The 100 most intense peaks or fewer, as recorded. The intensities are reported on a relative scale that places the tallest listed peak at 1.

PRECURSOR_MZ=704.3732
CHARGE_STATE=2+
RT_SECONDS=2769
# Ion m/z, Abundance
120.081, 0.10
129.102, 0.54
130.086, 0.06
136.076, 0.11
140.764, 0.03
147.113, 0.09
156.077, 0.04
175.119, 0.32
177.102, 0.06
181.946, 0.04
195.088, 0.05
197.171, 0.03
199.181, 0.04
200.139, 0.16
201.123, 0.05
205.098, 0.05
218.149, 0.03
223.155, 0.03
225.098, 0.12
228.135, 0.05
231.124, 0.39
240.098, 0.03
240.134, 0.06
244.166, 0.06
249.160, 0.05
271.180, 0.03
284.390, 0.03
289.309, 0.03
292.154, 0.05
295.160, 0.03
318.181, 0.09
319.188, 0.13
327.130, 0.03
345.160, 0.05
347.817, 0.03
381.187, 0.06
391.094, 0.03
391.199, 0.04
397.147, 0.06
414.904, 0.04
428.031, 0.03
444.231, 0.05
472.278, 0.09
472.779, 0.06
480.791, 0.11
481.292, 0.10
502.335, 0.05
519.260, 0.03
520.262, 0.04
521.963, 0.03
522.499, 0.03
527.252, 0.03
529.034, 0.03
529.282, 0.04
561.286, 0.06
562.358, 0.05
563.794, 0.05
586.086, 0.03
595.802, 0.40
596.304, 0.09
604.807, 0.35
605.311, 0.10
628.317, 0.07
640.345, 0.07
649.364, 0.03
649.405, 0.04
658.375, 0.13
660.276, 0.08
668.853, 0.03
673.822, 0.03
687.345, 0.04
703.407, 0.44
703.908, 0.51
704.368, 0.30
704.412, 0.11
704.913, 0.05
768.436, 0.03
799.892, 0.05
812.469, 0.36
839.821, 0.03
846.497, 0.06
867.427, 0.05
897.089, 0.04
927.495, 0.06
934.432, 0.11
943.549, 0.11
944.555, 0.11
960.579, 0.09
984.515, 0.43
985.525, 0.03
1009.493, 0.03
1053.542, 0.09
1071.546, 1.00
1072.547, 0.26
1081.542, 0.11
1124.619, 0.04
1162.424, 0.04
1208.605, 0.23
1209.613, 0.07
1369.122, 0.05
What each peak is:
1071.546	y9
984.515	y8
595.802	y10-H2O 2+
812.469	y6
604.807	y10 2+
175.119	y1
704.368	parent 2+
1072.547	y9 isotope
1208.605	y10
200.139	b2
319.188	b3-H2O
225.098	HS internal
136.076	imm. Y
120.081	imm. F
605.311	y10 2+ isotope
596.304	y10-H2O 2+ isotope
1053.542	y9-H2O
1209.613	y10 isotope
397.147	HSGD internal
927.495	y7
502.335	y4
649.405	y5
985.525	y8 isotope
271.180	y2-NH3
668.853	y11 2+
Proposed peptide: AKHSGDYFTLLR (confidence 99%)
Molecular formula: C64H98N18O18 | Monoisotopic mass: 1406.7306 Da | Precursor error: +0.9 ppm | Bond coverage: 9 of 11 | Species: Homo sapiens | Precursor neutral mass: 1406.732 Da | Stretches of unproven order: T9-L11

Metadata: The biological source of the sample is Homo sapiens. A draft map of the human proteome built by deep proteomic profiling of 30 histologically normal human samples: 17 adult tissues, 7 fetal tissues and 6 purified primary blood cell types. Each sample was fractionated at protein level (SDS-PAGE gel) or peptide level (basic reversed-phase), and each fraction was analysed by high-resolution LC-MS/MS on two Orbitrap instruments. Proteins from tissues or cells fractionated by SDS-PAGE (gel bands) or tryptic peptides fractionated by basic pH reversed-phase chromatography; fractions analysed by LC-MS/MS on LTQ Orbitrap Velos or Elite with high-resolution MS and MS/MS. Experimental condition: clinical group: histologically normal; time: fetal; material: ovary; extract: basic reversed-phase peptide fractionation; method: basic reversed-phase fractionation, LTQ Orbitrap Elite; fraction: 17. The proteins underwent trypsin digestion. How were the ions fragmented? By HCD.